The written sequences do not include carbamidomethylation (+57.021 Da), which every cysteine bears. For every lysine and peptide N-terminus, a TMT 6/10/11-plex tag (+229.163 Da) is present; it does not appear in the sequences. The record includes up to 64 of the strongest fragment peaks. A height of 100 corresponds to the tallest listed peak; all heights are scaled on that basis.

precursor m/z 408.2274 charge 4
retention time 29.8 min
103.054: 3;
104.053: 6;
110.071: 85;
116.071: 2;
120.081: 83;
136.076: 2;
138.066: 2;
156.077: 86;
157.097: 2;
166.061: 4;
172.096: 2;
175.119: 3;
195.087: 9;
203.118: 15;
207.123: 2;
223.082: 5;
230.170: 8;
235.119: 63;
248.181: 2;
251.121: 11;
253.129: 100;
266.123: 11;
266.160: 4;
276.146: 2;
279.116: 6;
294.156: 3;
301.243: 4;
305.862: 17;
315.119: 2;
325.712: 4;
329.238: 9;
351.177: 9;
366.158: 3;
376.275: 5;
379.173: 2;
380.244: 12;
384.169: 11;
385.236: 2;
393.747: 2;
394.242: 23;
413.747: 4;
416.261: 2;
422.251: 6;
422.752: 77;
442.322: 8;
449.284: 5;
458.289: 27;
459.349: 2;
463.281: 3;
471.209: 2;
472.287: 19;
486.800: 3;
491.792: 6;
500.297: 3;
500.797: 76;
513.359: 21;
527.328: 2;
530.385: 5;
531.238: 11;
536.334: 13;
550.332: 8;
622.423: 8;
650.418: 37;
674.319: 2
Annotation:
104.053  Imm-M
110.071  Imm-H
120.081  Imm-F
138.066  y1-H2O+
156.077  y1+
157.097  int. GV
195.087  int. HG
230.170  tag ion
235.119  y2-H2O+
251.121  int. FM-CO
253.129  y2+
266.123  y4++
279.116  int. FM
294.156  int. HGV
301.243  a1+
325.712  b4++
329.238  b1+
351.177  int. HGVG
366.158  y3-H2O+
384.169  y3+
385.236  b5-H2O++
394.242  b5++
413.747  b6-H2O++
422.752  b6++
442.322  b2+
463.281  b7-H2O++
472.287  b7++
491.792  b8-H2O++
500.797  b8++
513.359  b3+
531.238  y4+
550.332  b9++
622.423  a4+
650.418  b4+
Sequence: VLAHHGVGVFMPH
ID confidence: 99%
Mods: only the fixed ones | Formula: C73[13C]4H117N20[15N]O16S | Monoisotopic mass: 1628.8812 Da | Share of listed intensity explained: 84% | Backbone bonds with an ion: 12 of 12 | Protein match: Glycolate oxidase iron-sulfur subunit (DQK91_10495, A0A6P1ZFR7) | Protein positions: 210-222 | Protein's organism: Oceanidesulfovibrio marinus | Observed mass: 1628.880 Da | Specificity: one end was not made by the enzyme | Stretches of unproven order: none

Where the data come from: Source organism: Oceanidesulfovibrio marinus. Sample details: run type: fraction series; strain: CS1; material: cells. The peptides result from digestion with trypsin. Spectra were recorded on Q Exactive Plus using HCD fragmentation.